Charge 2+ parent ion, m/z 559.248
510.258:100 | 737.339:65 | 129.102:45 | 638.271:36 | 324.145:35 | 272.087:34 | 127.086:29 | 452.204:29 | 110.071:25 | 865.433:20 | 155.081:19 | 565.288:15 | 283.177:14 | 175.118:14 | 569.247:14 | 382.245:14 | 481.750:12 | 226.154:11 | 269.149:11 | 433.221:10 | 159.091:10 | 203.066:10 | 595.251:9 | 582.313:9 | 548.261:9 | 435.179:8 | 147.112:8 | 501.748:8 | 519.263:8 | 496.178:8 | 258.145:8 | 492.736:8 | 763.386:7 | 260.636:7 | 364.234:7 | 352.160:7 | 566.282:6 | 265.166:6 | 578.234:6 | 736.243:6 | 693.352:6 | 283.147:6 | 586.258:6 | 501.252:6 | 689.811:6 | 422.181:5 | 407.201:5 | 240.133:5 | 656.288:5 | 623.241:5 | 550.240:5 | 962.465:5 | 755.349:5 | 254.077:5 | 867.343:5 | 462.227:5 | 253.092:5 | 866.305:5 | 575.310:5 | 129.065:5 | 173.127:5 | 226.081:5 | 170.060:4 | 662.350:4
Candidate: GPKVS(ph)FSC(cam)R (near certain)
Chemical formula: C44H73N14O16PS | Protein: Potassium/sodium hyperpolarization-activated cyclic nucleotide-gated channel 2 (Hcn2, O88703) | Position in protein: 97-105 | Residues the ladder does not order: G1-P2, S7-C8
Ions assigned:
| m/z | ion |
|---|---|
| 127.086 | a2 |
| 155.081 | b2 |
| 175.118 | y1 |
| 226.154 | int. PK |
| 265.166 | b3-H2O |
| 283.177 | b3 |
| 364.234 | b4-H2O |
| 382.245 | b4 |
| 422.181 | y3 |
| 433.221 | y7-H3PO4^2+ |
| 481.750 | y8-H3PO4^2+ |
| 510.258 | precursor-H3PO4^2+ |
| 550.240 | precursor-H2O^2+ |
| 569.247 | y4 |
| 638.271 | y5-H3PO4 |
| 736.243 | y5 |
| 737.339 | y6-H3PO4 |
| 865.433 | y7-H3PO4 |

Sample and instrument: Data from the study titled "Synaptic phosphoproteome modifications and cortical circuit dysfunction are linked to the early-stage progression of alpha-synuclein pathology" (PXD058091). Biological source: Mus musculus. Conditions of this sample: strain: C57; material: sensorimotor cortex homogenate; treatment: alpha-synuclein preformed fibrils; time: 3 months post-injection; extract: phosphopeptide enrichment (PolyMAC). Enzymatic digestion was performed using trypsin. These are HCD spectra acquired on Orbitrap Fusion Lumos.